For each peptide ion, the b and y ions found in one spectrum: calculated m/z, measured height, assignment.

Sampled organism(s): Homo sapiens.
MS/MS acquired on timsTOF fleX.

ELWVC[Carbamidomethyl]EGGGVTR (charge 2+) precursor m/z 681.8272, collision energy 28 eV
429.213(78) (b3)
489.278(66) (y5)
528.282(81) (b4)
546.299(70) (y6)
675.342(100) (y7)
688.312(56) (b5)
817.355(88) (b6)
835.373(69) (y8)
934.441(76) (y9)
1120.520(52) (y10)

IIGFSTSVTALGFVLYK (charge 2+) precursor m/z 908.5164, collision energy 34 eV
423.260(100) (y3)
706.377(41) (b7)
726.419(53) (y6)
805.445(62) (b8)
839.503(55) (y7)
906.493(17) (b9)
1011.587(26) (y9)
1090.614(39) (b11)
1110.656(65) (y10)
1147.636(25) (b12)
1298.735(37) (y12)
1385.767(20) (y13)

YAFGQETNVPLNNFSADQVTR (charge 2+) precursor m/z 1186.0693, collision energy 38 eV
503.294(31) (y4)
776.390(100) (y7)
911.389(11) (b8)
923.458(73) (y8)
1010.458(88) (b9)
1264.628(25) (y11)
1361.681(66) (y12)
1460.749(52) (y13)